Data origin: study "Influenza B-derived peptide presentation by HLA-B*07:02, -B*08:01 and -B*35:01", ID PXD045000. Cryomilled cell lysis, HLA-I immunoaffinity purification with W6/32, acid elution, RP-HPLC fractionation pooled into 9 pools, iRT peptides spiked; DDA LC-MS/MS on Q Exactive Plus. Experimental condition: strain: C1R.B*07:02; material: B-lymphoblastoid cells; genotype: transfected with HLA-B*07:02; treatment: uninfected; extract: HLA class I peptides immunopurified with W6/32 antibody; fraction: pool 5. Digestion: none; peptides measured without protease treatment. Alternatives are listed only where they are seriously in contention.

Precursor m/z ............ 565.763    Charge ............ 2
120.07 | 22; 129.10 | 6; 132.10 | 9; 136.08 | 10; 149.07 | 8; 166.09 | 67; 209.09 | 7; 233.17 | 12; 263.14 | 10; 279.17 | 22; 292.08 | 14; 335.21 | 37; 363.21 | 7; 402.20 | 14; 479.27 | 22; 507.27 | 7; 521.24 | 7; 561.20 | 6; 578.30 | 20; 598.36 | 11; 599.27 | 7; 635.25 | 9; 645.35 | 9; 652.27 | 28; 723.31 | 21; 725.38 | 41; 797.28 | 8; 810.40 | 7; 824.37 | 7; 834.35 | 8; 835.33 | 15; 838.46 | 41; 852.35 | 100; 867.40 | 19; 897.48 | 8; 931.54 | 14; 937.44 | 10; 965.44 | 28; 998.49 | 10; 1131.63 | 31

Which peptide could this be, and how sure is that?
1. KYDNMAELF (confidence 0.99)

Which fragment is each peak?
b(7) (852.35) | y(1) (166.09) | b(5) (652.27) | b(8) (965.44) | y(2) (279.17) | b(6) (723.31) | b(7)-NH3 (835.33) | immonium Y (136.08) | a(8) (937.44) | b(5)-NH3 (635.25) | b(7)-H2O (834.35) | b(4) (521.24)

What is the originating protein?
Vacuolar protein sorting-associated protein 28 homolog (VPS28, Q9UK41), residues 35 to 43.

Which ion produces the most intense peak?
The peak at m/z 852.35 is b(7): the first 7 residues (KYDNMAE), charge 1+.

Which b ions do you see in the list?
b4, b5, b6, b7 and b8.